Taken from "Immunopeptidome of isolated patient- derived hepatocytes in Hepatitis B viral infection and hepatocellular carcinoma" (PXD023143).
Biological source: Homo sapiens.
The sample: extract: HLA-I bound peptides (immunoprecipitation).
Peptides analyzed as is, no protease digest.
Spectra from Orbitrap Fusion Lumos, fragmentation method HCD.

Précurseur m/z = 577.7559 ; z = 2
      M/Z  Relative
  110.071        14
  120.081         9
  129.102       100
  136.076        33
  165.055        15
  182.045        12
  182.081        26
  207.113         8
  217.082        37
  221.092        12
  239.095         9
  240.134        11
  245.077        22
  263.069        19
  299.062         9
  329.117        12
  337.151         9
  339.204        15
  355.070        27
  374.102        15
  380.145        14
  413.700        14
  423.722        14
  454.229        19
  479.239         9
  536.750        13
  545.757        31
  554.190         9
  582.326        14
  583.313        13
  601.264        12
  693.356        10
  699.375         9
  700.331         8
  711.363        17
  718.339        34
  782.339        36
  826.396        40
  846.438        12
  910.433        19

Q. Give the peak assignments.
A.
- y(1) +Y, 182.081
- y(2) +M[Oxidation], 329.117
- y(6), 782.339
- y(7) +K, 910.433
- b(2) +DE, 245.077
- b(5) +KPL, 583.313
- b(6) +Q, 711.363
- b(7) +D, 826.396
- b(7)^2, 413.700
- y(3)-CH4SO, 380.145
- y(4)-H2O, 554.190
- y(6)-CH4SO, 718.339
- y(7)-CH4SO, 846.438
- b(6)-H2O, 693.356
- a(2), 217.082
- p-CH4SO^2, 545.757
- internal PLQ, 339.204
- internal PLQD, 454.229
- internal PLQDM[Oxidation], 601.264
- imm(Y), 136.076

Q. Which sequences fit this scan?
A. DEKPLQDM[Oxidation]Y
Probability: 99%

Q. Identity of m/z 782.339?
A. Peak m/z 782.339 -> y(6): the last 6 residues (PLQDMY), charge 1+.

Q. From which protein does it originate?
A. Mediator of RNA polymerase II transcription subunit 14 (MED14, O60244), residues 285 to 293.